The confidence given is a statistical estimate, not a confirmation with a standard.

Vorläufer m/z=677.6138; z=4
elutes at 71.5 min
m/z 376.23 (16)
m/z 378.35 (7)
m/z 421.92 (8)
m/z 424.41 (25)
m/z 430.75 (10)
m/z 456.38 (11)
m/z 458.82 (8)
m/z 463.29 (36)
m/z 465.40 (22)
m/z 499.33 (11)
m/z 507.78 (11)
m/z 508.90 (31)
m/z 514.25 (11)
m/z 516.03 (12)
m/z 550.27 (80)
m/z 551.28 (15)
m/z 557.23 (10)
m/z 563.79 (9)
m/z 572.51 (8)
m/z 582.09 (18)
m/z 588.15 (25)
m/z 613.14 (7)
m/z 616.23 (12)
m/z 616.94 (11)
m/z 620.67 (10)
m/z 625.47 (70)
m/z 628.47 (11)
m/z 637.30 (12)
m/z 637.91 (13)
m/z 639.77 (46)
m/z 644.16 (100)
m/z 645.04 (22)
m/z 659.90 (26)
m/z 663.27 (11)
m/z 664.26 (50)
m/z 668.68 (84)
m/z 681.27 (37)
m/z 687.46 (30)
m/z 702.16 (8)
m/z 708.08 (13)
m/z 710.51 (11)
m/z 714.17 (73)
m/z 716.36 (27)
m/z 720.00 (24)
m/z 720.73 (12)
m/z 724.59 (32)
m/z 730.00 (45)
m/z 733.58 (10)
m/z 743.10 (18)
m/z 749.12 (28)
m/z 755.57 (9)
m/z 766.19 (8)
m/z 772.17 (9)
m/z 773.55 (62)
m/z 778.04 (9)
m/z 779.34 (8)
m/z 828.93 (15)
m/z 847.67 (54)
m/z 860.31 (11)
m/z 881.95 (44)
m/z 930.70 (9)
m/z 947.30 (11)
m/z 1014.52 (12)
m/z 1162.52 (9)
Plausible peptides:
  [TMT6plex]-TLLSESSSQSSK[TMT6plex]S[Phospho]PSLSSK[TMT6plex] [0.95]
Chemical formula: C103[13C]12H199N25[15N]3O43P
Theoretical neutral mass: 2706.4297 Da
Precursor error: -1.3 ppm
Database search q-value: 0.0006
Protein match: Ubiquitin carboxyl-terminal hydrolase 24 (USP24, Q9UPU5)
Residues: 1129-1147
Species: Homo sapiens
Neutral mass: 2706.426 Da
Residues the ladder does not order: T1-L3, E5-S6, S7-Q9, P14-S15
Fragment annotation:
376.23 y1
463.29 y2
550.27 y3
663.27 y4
424.41 y6²⁺
1014.52 y7
507.78 y7²⁺
730.00 y9²⁺
557.23 b3
644.16 b4
860.31 b6
1162.52 b9
582.09 b9²⁺
625.47 b10²⁺
668.68 b11²⁺
458.82 y7-H3PO4²⁺
724.59 y10-H3PO4²⁺
613.14 y14-H3PO4³⁺
659.90 b11-H2O²⁺
881.95 b13-H3PO4²⁺
755.57 y17³⁺ or b5-H2O
773.55 y10²⁺ or b5
847.67 b12²⁺ or y6
551.28 y3 13C
645.04 b4 13C

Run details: In terms of species, the sample is from Homo sapiens. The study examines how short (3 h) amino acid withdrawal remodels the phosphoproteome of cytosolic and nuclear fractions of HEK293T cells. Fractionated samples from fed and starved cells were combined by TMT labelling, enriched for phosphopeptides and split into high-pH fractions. Conditions of this sample: strain: HEK293T; material: cells; extract: phosphopeptide enrichment (Fe-NTA); fraction: 1. The protein sample was treated with trypsin for digestion. Measured on Orbitrap Fusion Lumos (CID). Fragment tolerance: 0.5 m/z.